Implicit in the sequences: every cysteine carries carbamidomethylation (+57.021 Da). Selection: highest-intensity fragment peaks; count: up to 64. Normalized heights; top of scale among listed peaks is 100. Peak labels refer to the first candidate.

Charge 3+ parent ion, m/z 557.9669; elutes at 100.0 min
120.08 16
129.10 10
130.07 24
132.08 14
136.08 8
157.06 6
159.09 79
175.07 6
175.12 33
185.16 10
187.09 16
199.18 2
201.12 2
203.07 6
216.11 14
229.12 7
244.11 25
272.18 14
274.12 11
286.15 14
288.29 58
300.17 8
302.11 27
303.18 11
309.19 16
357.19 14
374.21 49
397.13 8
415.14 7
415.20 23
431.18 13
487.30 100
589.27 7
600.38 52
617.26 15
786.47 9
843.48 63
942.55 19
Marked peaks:
| m/z | ion |
|---|---|
| 175.12 | y_1 +R |
| 303.18 | y_2 +Q |
| 374.21 | y_3 +A |
| 487.30 | y_4 +L |
| 600.38 | y_5 +I |
| 786.47 | y_6 +W |
| 843.48 | y_7 +G |
| 942.55 | y_8 +V |
| 203.07 | b_2 +SD |
| 431.18 | b_4 +ID |
| 617.26 | b_5 +W |
| 286.15 | y_2-NH3 |
| 357.19 | y_3-NH3 |
| 175.07 | a_2 |
| 589.27 | a_5 |
| 201.12 | internal DI-CO |
| 216.11 | internal GW-CO |
| 229.12 | internal DI |
| 244.11 | internal GW |
| 272.18 | internal WL-CO |
| 274.12 | internal DW-CO |
| 300.17 | internal WL |
| 302.11 | internal DW |
| 415.20 | internal IDW |
| 159.09 | Imm-W |
Shortlist:
* SDIDWLVGWILAQR, 99%
PTMs: none; Theoretical neutral mass: 1670.8780 Da; Precursor mass error: +0.5 ppm; Intensity explained: 76%; Bonds covered: 11 of 13; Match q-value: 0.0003; Observed mass: 1670.879 Da

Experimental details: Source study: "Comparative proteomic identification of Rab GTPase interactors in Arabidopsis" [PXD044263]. Origin (species): Arabidopsis thaliana. Sample details: strain: Col-0; material: roots; treatment: naphthyl acetic acid; dose: 5 µM; time: 3 days after treatment (17 days growth); medium: 0.3x Murashige and Skoog, 1% sucrose, liquid; extract: anti-GFP co-immunoprecipitation of crosslinked microsomes. The digestion used trypsin. The spectra were recorded on Q Exactive.